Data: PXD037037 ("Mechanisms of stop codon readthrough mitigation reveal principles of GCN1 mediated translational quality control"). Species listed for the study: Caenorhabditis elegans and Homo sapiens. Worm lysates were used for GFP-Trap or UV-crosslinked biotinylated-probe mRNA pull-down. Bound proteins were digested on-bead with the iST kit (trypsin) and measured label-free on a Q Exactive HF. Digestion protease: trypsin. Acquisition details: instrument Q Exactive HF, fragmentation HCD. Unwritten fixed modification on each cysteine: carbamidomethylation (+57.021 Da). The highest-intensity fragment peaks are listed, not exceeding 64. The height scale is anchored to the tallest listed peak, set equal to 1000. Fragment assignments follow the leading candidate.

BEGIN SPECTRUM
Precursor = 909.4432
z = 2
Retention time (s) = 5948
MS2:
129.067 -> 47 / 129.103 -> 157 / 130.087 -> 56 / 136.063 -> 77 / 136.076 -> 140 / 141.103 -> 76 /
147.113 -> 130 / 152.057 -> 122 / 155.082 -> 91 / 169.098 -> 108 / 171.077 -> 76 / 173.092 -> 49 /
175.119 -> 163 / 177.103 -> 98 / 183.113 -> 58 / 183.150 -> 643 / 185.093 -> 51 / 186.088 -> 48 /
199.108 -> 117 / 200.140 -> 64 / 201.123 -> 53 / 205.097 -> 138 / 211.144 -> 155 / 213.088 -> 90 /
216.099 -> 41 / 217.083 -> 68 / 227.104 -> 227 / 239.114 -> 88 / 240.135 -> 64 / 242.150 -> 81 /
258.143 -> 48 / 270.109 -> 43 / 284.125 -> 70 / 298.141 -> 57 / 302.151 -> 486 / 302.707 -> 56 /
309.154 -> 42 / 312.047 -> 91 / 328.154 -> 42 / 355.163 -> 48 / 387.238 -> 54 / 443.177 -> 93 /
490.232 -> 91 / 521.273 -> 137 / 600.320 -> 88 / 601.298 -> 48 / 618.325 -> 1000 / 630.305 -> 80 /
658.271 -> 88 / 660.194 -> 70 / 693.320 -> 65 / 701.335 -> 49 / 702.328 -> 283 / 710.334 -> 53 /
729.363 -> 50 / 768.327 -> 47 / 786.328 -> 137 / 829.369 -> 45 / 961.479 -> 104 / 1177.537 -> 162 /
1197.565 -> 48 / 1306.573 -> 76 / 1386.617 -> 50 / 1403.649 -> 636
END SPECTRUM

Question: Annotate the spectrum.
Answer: y1 +K at 147.113, y4 +PNY at 521.273, y5 +P at 618.325, y8 +SQQ at 961.479, y12 at 1403.649, y12 2+ at 702.328, b2 +GF at 205.097, b3 +P at 302.151, y1-H2O at 129.103, y1-NH3 at 130.087, y5-NH3 at 601.298, y6-NH3 at 729.363, y12-NH3 at 1386.617, y12-H2O 2+ at 693.320, a2 at 177.103, internal PI-CO at 183.150, internal PE-CO at 199.108, internal PI at 211.144, internal SQ at 216.099, internal TD at 217.083, internal PE at 227.104, internal PPN at 309.154, internal PETD at 443.177, internal PETDSQ at 658.271, imm Y at 136.076

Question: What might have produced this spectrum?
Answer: GFPIPETDSQQPPNYK
P(correct): 99%

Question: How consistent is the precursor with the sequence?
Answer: The calculated m/z is 909.4389, so the error is +4.8 ppm.

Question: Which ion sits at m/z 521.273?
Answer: Assignment for m/z 521.273: y4, i.e. the last 4 residues (PNYK), charge 1+.

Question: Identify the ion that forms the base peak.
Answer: At m/z 618.325: y5, corresponding to the last 5 residues (PPNYK), charge 1+.

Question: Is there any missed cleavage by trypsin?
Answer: Zero.